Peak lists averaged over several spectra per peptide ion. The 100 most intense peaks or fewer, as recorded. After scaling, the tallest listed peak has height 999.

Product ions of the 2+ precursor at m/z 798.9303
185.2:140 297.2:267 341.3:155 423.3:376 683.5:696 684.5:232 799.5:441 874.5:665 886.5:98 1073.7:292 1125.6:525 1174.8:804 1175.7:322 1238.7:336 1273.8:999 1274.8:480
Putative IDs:
  HWVTFNEPNLIVK - 0.99
Modified residues: none | Molecular formula: C76H113N19O19 | Intensity explained: 78% | Cleavages seen: 6 of 12 | Order not fixed by the main ion series: H1-W2, F5-E7, P8-N9, I11-K13
Identified fragments:
1273.8 → y(11)
1174.8 → y(10)
683.5 → y(6)
1125.6 → b(9)
1274.8 → y(11) 13C
423.3 → b(3)
1238.7 → b(10)
1175.7 → y(10) 13C
1073.7 → y(9)
684.5 → y(6) 13C
341.3 → y(3)-H2O
886.5 → a(7)

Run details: Sample: Zea mays. Frag. method: HCD. Expect fragment mass errors of up to 0.5 m/z.